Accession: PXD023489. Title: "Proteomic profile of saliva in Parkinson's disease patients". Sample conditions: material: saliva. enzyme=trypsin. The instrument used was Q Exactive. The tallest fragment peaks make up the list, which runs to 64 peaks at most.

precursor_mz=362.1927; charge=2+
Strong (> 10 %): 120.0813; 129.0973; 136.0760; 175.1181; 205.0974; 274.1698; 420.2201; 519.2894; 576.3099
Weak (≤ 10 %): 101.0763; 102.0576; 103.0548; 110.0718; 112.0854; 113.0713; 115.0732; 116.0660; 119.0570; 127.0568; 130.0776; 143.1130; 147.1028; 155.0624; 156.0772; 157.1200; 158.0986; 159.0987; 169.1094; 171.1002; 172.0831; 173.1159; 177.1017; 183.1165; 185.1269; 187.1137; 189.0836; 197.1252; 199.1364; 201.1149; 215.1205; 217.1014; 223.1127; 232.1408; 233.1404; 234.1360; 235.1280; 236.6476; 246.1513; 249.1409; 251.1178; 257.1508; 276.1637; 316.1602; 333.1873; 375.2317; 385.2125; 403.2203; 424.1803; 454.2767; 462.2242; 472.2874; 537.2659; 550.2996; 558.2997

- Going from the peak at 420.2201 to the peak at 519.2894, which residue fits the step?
  The spacing comes out at 99.0693. That corresponds to valine (V), residue mass 99.0684.

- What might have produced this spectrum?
  1. FGVSTGR | 99%

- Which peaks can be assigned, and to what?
  120.0813,imm(F)
576.3099,y6
420.2201,y4
175.1181,y1
519.2894,y5
205.0974,b2
177.1017,a2
333.1873,y3
112.0854,imm(R-NH3)
316.1602,y3-NH3
232.1408,y2
558.2997,y6-H2O

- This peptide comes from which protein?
  Neuroblast differentiation-associated protein AHNAK (AHNAK, Q09666), residues 314 to 320.

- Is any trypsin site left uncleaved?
  No missed cleavages.

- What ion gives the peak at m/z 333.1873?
  The peak at m/z 333.1873 comes from y3, that is, the last 3 residues (TGR), charge 1+.